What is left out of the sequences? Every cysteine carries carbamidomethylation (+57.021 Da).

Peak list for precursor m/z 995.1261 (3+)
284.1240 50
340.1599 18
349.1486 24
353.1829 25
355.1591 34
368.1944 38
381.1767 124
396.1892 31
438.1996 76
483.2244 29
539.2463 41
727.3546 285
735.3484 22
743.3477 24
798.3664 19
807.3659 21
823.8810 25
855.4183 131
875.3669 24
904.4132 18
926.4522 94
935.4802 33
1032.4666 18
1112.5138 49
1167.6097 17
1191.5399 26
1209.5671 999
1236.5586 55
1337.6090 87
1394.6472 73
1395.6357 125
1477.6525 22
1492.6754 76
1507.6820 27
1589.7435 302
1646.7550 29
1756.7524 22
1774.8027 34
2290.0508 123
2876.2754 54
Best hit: GAP[Oxidation]GPP[Oxidation]GPSGPQGFTGPPGEPGEAGAP[Oxidation]GPMGPR, 0.30 or GAP[Oxidation]GPP[Oxidation]GPSGPQGFTGPPGEPGEAGAPGPM[Oxidation]GPR, 0.05
Ion assignments (top candidate): 284.1240 internal PGE, 340.1599 internal GPQG, 353.1829 internal TGPP, 355.1591 internal P[Oxidation]GPS, 368.1944 a5, 381.1767 internal P[Oxidation]GPP[Oxidation], 396.1892 b5, 438.1996 internal P[Oxidation]GPP[Oxidation]G, 727.3546 y7, 807.3659 b10, 823.8810 y18++, 855.4183 y9, 904.4132 b11, 926.4522 y10, 1032.4666 b12, 1112.5138 y12, 1191.5399 y13-H2O, 1209.5671 y13, 1236.5586 b14, 1337.6090 b15, 1394.6472 b16, 1395.6357 y15, 1492.6754 y16, 1589.7435 y17, 1646.7550 y18, 1774.8027 b20

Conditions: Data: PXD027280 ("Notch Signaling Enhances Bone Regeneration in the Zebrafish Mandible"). Sample source (organism): Danio rerio. Enzyme used for proteolysis: trypsin. For these measurements the instrument was Q Exactive HF. Where isotope peaks gave a fragment's charge, it was converted to its singly charged m/z.